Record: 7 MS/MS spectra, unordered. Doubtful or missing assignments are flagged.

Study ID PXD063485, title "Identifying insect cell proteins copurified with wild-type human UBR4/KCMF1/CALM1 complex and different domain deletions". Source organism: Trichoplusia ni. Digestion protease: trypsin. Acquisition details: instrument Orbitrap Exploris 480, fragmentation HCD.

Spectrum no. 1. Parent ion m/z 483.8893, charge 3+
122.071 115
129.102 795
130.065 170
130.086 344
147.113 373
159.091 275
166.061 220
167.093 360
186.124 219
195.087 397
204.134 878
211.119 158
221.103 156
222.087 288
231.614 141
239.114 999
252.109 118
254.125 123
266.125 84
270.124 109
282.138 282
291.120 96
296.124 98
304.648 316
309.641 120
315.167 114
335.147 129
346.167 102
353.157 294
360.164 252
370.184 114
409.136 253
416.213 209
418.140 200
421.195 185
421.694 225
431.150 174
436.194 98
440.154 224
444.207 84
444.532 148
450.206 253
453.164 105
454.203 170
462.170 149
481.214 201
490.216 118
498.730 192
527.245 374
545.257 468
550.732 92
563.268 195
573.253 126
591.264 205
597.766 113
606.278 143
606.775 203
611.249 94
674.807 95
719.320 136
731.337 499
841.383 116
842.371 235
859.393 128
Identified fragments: none made
Possible peptides: no peptide assigned

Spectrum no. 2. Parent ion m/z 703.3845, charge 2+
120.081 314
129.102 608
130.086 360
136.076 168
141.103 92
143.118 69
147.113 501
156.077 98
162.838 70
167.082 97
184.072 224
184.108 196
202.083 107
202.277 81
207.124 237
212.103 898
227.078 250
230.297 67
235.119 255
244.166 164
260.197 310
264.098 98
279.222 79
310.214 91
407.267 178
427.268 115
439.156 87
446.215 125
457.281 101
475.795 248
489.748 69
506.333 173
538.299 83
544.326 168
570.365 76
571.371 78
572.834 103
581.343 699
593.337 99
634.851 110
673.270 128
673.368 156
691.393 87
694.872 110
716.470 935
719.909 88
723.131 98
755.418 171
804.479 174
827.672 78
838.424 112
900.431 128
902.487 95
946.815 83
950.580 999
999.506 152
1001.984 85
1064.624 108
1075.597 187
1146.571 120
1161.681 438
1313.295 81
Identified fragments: y1 +K (147.113), y2 +L (260.197), y3 +F (407.267), y4 +V (506.333), y6 +PI (716.470), y7^2 +H (427.268), y8 +P (950.580), y8^2 (475.795), y9 +N (1064.624), y10 +P (1161.681), y10^2 (581.343), b8 (900.431), b9 +V (999.506), b10 +F (1146.571), y1-H2O (129.102), y1-NH3 (130.086), y10-NH3^2 (572.834), b2-H2O (227.078), b4-NH3 (439.156), b6-NH3 (673.270), prec-NH3^2 (694.872), internal NP-CO (184.108), internal PH-CO (207.124), internal NP (212.103), internal PH (235.119), internal PIV (310.214), internal PNPH (446.215), internal PIVF (457.281), internal PHPIV (544.326), internal PIVFL (570.365), internal PHPIVF (691.393), imm(F) (120.081)
Possible peptides: {"(carb)-SNPNPHPIVFLK": "very likely, 85%"}
Molecular formula: C65H100N18O17; Precursor error: +2.2 ppm; Intensity explained: 74%; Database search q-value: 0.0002

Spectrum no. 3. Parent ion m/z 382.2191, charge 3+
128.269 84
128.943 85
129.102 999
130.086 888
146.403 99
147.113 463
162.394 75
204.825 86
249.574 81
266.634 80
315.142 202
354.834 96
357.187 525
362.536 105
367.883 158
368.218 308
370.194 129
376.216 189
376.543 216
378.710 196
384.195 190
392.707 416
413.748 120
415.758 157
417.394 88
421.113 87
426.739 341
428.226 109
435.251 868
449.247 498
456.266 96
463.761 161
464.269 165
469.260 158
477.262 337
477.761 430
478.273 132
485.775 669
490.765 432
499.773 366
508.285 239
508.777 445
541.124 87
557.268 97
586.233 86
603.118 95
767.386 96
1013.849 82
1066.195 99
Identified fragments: y1 +K (147.113), y7^2 (415.758), b2 +(carb)-RD (315.142), b3 +I (428.226), b4 +E (557.268), b5^2 +R (357.187), b6^2 +A (392.707), b7^2 +L (449.247), b8^2 +T (499.773), y1-H2O (129.102), y1-NH3 (130.086), y8-H2O^2 (464.269), b6-NH3 (767.386), b6-NH3^2 (384.195), b8-H2O^2 (490.765), prec-H2O^3 (376.216), prec-NH3^3 (376.543)
Possible peptides: {"(carb)-RDIERALTK": "very likely, 85%"}
Molecular formula: C47H85N17O16; Precursor error: -0.5 ppm; Intensity explained: 49%; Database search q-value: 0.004

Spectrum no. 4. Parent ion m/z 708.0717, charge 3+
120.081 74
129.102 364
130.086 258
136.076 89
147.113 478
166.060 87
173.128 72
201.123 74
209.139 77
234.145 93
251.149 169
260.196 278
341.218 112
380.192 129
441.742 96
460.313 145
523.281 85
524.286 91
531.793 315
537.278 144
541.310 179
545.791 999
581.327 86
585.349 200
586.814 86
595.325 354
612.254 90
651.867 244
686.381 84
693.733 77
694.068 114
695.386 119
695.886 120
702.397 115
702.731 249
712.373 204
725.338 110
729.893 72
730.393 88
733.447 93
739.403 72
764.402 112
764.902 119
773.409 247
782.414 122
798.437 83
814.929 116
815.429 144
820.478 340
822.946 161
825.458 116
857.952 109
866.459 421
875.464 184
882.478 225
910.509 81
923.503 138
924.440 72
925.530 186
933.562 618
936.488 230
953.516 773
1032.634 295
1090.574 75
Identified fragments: y1 +K (147.113), y2 +L (260.196), y4 +SL (460.313), y7 +SSV (733.447), y8 +S (820.478), y9 +L (933.562), y10 +V (1032.634), y11^2 +H (585.349), b4 (541.310), b6 +NG (712.373), b7 +L (825.458), b8 +G (882.478), b8^2 (441.742), b9 +A (953.516), b10 +H (1090.574), b10^2 (545.791), b11^2 +V (595.325), b12^2 +L (651.867), b13^2 +S (695.386), b15^2 +SS (782.414), b17^2 +VS (875.464), y1-H2O (129.102), y1-NH3 (130.086), b4-NH3 (524.286), b9-NH3 (936.488), b10-NH3^2 (537.278), b11-NH3^2 (586.814), b13-H2O^2 (686.381), b14-H2O^2 (729.893), b15-H2O^2 (773.409), b16-H2O^2 (822.946), b17-H2O^2 (866.459), b18-NH3^2 (923.503), prec-NH3^3 (702.397), internal LS-CO (173.128), internal LS (201.123), b13^2+i (695.886), prec-NH3^3+i (702.731), b14-H2O^2+i (730.393)
Possible peptides: {"(carb)-RLIDNGLGAHVLSSSVSLLK": "likely, 70%"}

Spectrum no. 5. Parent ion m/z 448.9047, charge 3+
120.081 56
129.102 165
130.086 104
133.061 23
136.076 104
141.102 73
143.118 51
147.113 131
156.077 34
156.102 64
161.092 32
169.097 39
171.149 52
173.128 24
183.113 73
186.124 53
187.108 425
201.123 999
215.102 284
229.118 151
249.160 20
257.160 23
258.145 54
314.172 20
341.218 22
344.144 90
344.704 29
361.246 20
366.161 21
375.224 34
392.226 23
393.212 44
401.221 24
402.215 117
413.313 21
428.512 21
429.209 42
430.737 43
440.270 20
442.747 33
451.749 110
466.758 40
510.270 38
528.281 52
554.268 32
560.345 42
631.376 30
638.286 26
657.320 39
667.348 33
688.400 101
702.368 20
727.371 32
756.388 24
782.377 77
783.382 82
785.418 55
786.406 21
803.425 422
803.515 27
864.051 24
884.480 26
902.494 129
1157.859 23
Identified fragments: y1 +K (147.113), y3 +VE (375.224), y5 +GK (560.345), y6 +A (631.376), y7 +G (688.400), y7^2 (344.704), y8 +N(deam) (803.425), y8^2 (402.215), y9 +V (902.494), y9^2 (451.749), b2 +DI (229.118), b3 +D (344.144), y1-H2O (129.102), y1-NH3 (130.086), y2-H2O (258.145), y8-H2O (785.418), y8-NH3 (786.406), y8-H2O^2 (393.212), y9-H2O (884.480), y9-H2O^2 (442.747), a2 (201.123), internal GK (186.124), internal DV-CO (187.108), internal DV (215.102), internal AGK (257.160), internal DVV (314.172)
Possible peptides: {"DIDVVN(deam)GAGKVEK": "near certain, 99%"}
Molecular formula: C57H97N15O22; Precursor error: -0.7 ppm; Intensity explained: 72%; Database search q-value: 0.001

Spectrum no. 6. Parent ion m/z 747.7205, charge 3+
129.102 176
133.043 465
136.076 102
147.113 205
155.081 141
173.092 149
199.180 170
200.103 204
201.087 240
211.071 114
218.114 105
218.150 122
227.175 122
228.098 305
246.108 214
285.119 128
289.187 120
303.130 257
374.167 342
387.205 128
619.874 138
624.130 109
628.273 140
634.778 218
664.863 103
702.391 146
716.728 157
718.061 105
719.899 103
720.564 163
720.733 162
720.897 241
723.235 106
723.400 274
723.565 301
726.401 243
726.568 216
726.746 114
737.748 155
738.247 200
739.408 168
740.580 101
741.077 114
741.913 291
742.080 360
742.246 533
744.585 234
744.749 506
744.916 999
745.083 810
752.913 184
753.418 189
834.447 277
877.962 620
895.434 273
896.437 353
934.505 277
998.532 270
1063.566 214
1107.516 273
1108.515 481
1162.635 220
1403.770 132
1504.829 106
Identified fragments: y1 +K (147.113), y2 +A (218.150), y3 +A (289.187), y10 (1063.566), y11 +V (1162.635), y14 +GAI (1403.770), y14^2 (702.391), y15 +T (1504.829), y15^2 (752.913), y16^2 +Y (834.447), y17^2 +S (877.962), y18^2 +L (934.505), y20^2 +GA (998.532), b2 +(cam)-ST (246.108), b3 +G (303.130), b4 +A (374.167), y1-H2O (129.102), b2-H2O (228.098), b3-H2O (285.119), a2 (218.114), imm(Y) (136.076), y15^2+i (753.418)
Possible peptides: {"(cam)-STGALSYTGAIVGARQNTFAAK": "long shot, 35%"}

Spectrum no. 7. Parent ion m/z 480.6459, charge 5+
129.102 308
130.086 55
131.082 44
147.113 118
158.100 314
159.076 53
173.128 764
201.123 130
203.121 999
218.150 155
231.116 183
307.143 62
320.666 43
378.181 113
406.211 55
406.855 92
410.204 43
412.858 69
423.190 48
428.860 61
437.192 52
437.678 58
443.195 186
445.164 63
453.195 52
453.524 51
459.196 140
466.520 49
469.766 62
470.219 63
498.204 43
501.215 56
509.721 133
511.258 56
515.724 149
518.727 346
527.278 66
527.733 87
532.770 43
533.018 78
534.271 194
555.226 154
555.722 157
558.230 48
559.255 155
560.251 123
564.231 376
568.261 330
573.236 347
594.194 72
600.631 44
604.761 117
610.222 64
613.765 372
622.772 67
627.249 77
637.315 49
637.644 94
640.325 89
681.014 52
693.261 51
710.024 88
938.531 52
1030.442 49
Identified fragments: y1 +K (147.113), y2 +C(cam) (307.143), y3 +V (406.211), y5 +PH (640.325), y5^2 (320.666), y8 +GIK (938.531), y8^2 (469.766), y9^2 +N(deam) (527.278), y15^3 (600.631), y17^3 +LQ (681.014), y18^3 +S (710.024), b2 +TV (201.123), y1-H2O (129.102), y1-NH3 (130.086), a2 (173.128)
Possible peptides: {"TVASLQNHLNMHN(deam)GIKPHVC(cam)K": "very likely, 85%"}
Molecular formula: C102H167N33O30S2; Precursor error: -2.8 ppm; Intensity explained: 23%; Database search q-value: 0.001